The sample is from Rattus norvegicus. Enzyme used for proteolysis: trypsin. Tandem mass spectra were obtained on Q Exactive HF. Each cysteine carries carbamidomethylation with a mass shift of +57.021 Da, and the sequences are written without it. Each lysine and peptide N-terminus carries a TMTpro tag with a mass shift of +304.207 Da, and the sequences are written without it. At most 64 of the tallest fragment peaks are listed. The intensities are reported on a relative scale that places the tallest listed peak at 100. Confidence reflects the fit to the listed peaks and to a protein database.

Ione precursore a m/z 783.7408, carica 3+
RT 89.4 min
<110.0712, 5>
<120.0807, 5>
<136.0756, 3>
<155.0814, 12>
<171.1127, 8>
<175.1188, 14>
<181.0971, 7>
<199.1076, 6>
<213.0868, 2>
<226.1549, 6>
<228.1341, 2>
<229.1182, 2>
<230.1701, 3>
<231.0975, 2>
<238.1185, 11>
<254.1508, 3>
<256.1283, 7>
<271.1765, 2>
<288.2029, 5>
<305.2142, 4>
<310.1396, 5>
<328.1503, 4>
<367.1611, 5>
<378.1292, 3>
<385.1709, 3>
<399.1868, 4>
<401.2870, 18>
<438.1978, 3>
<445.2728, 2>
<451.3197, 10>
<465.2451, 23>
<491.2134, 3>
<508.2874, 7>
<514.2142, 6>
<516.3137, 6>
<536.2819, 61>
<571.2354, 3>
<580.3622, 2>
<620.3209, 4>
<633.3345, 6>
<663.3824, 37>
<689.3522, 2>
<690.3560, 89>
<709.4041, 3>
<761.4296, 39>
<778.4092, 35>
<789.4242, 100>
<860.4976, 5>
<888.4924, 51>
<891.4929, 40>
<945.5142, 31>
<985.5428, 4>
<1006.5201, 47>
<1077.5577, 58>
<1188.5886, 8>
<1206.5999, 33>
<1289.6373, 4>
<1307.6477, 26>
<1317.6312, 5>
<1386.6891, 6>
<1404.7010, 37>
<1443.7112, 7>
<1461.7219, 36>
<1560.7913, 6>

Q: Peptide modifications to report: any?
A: No, there is none to report.

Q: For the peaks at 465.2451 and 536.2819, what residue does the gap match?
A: A gap of 71.0368 fits alanine (A), residue mass 71.0371.

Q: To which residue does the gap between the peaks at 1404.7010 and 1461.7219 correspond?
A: The two peaks differ by 57.0209; this matches glycine (G), residue mass 57.0215.

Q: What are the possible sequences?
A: CAPGVVGPTEADIDFDIIR
Posterior probability: 0.99

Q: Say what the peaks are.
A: y(1) 175.1188, y(2) 288.2029, y(3) 401.2870, y(4) 516.3137, y(5) 663.3824, y(6) 778.4092, y(7) 891.4929, y(8) 1006.5201, y(9) 1077.5577, y(10) 1206.5999, y(11) 1307.6477, y(12) 1404.7010, y(13) 1461.7219, y(14) 1560.7913, b(1) 465.2451, b(2) 536.2819, b(3) 633.3345, b(4) 690.3560, b(5) 789.4242, b(6) 888.4924, b(7) 945.5142, y(2)-NH3 271.1765, y(10)-H2O 1188.5886, y(11)-H2O 1289.6373, y(12)-H2O 1386.6891, y(13)-H2O 1443.7112, a(2) 508.2874, a(5) 761.4296, a(6) 860.4976, int(PG) 155.0814, int(PT-CO) 171.1127, int(PT-H2O) 181.0971, int(PT) 199.1076, int(TE-H2O) 213.0868, int(DI) 229.1182, int(TE) 231.0975, int(GPT-H2O) 238.1185, int(PGV) 254.1508, int(GPT) 256.1283, int(PTE-H2O) 310.1396, int(PTE) 328.1503, int(DFD) 378.1292, int(GPTE) 385.1709, int(PTEA) 399.1868, int(DIDF) 491.2134, int(PTEAD) 514.2142, F immonium 120.0807, intact tag 305.2142

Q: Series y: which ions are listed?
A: y1, y2, y3, y4, y5, y6, y7, y8, y9, y10, y11, y12, y13 and y14.

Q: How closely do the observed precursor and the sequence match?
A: By calculation the m/z is 783.7408, which means an error of 0.0 ppm.